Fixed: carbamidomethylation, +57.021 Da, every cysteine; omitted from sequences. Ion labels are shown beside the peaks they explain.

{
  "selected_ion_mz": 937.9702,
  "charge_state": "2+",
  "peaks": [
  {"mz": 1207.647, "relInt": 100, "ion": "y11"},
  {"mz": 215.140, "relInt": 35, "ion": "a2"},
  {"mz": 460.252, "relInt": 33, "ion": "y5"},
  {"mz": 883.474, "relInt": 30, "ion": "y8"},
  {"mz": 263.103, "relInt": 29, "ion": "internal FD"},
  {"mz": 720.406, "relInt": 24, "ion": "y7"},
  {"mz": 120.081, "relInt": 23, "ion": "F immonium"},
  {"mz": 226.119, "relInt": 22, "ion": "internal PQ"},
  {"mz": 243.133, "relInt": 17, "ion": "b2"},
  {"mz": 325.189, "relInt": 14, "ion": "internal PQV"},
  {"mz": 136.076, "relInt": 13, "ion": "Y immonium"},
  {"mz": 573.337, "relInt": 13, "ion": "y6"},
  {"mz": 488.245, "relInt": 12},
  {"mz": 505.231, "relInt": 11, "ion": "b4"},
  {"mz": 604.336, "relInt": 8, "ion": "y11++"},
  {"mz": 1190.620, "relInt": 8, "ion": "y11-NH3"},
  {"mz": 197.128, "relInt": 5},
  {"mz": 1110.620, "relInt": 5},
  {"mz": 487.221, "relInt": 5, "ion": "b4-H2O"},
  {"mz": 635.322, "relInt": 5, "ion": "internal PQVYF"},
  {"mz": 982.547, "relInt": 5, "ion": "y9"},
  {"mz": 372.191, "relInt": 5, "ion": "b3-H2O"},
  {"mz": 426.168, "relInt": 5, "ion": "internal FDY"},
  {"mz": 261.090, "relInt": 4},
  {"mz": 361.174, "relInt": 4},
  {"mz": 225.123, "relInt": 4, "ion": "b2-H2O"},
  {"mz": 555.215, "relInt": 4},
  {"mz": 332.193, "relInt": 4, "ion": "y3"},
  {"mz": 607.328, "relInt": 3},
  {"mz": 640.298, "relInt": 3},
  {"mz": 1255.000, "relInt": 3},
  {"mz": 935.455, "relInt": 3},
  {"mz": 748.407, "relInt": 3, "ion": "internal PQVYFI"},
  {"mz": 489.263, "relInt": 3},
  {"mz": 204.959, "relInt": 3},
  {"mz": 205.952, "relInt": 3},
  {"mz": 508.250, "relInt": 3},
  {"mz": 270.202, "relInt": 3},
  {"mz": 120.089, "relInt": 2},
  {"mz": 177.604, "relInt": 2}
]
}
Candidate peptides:
1. EIFDYPQVYFIGANAK [0.99]
Modified residues: none
Molecular formula: C90H127N19O25
Calculated mass: 1873.9251 Da
Neutral mass: 1873.926 Da

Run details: Species listed for the study: Spodoptera frugiperda and Trichoplusia ni. Conditions of this sample: strain: High Five; material: cells; extract: tryptic peptides, high pH reversed-phase prefractionated; method: MaxQuant Andromeda peak list, HCD FTMS. Digested with trypsin. Where isotope peaks gave a fragment's charge, it was converted to its singly charged m/z.